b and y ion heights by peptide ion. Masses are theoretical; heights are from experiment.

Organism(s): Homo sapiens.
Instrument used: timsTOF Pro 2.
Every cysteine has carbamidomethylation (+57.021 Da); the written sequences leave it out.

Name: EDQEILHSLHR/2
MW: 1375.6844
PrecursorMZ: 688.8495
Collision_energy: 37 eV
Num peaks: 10
373.14 100 b3
425.26 30 y3
502.18 22 b4
512.29 55 y4
615.26 44 b5
649.35 44 y5
762.44 53 y6
875.52 38 y7
952.44 62 b8
1132.62 47 y9

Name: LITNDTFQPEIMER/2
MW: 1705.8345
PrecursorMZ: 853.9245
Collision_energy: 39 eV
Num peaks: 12
328.22 55 b3
435.20 64 y3
548.29 34 y4
557.29 80 b5
658.34 31 b6
774.38 100 y6
902.44 82 y7
933.47 34 b8
1049.51 41 y8
1150.56 51 y9
1265.58 43 y10
1379.63 38 y11

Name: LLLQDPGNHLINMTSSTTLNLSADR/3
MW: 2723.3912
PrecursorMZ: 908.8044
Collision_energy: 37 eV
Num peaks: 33
227.18 60 b2
340.26 100 b3
361.18 35 y3
448.22 72 y4
468.32 18 b4
494.76 77 b9²⁺
551.31 70 b10²⁺
561.30 53 y5
582.80 69 y11²⁺
583.34 42 b5
664.87 59 b12²⁺
675.34 33 y6
737.42 19 b7
780.91 58 b14²⁺
788.43 34 y7
889.47 36 y8
968.99 36 b18²⁺
988.52 21 b9
990.52 16 y9
1071.53 17 y20²⁺
1077.55 37 y10
1082.56 52 b20²⁺
1101.61 70 b10
1129.05 66 y21²⁺
1164.59 37 y11
1182.61 32 b22²⁺
1193.08 48 y22²⁺
1214.69 49 b11
1249.62 27 y23²⁺
1265.63 49 y12
1328.73 35 b12
1396.67 57 y13
1510.72 40 y14

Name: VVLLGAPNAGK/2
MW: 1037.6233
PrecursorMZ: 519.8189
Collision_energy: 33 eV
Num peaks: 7
275.17 100 y3
312.23 66 b3
486.27 88 y5
557.30 79 y6
614.33 27 y7
727.41 51 y8
840.49 49 y9

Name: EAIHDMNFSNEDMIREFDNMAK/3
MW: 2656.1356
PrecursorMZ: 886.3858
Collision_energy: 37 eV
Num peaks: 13
314.17 100 b3
451.23 60 b4
463.23 78 y4
505.74 99 y8²⁺
627.80 96 y10²⁺
725.33 27 y6
1046.45 57 y17²⁺
1097.96 64 b18²⁺
1103.96 70 y18²⁺
1172.49 74 y19²⁺
1220.50 61 b20²⁺
1288.53 25 b11
1647.68 35 b14

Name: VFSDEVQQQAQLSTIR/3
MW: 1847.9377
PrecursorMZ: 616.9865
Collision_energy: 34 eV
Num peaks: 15
334.18 38 b3
389.25 36 y3
476.28 59 y4
578.25 73 b5
586.82 39 y10²⁺
589.37 30 y5
677.31 33 b6
717.43 41 y6
788.46 42 y7
805.37 48 b7
916.52 19 y8
933.43 65 b8
1044.58 100 y9
1172.64 44 y10
1271.71 14 y11

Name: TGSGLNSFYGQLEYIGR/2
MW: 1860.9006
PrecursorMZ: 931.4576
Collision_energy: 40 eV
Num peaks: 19
232.14 48 y2
303.13 31 b4
345.22 100 y3
416.21 9 b5
508.29 51 y4
530.26 49 b6
637.33 63 y5
750.41 77 y6
878.47 25 y7
927.42 44 b9
935.49 51 y8
1098.56 31 y9
1112.50 59 b11
1225.58 22 b12
1245.63 20 y10
1332.66 71 y11
1354.63 24 b13
1446.70 38 y12
1616.81 21 y14

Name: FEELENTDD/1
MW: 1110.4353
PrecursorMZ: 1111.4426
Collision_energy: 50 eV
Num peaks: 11
277.12 76 b2
350.12 41 y3
406.16 100 b3
519.24 81 b4
593.20 71 y5
648.29 56 b5
706.29 50 y6
762.33 74 b6
835.33 58 y7
863.38 65 b7
978.41 83 b8

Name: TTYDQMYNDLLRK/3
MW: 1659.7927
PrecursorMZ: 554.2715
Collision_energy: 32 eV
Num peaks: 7
529.38 59 y4
609.25 100 b5
644.41 59 y5
758.45 58 y6
921.52 37 y7
1052.56 44 y8
1180.61 35 y9

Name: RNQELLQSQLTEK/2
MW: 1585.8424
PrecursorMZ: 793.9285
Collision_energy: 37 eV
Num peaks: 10
377.20 61 y3
490.29 76 y4
528.25 34 b4
641.34 54 b5
705.38 78 y6
833.44 100 y7
882.48 50 b7
969.51 46 b8
1059.60 57 y9
1097.57 64 b9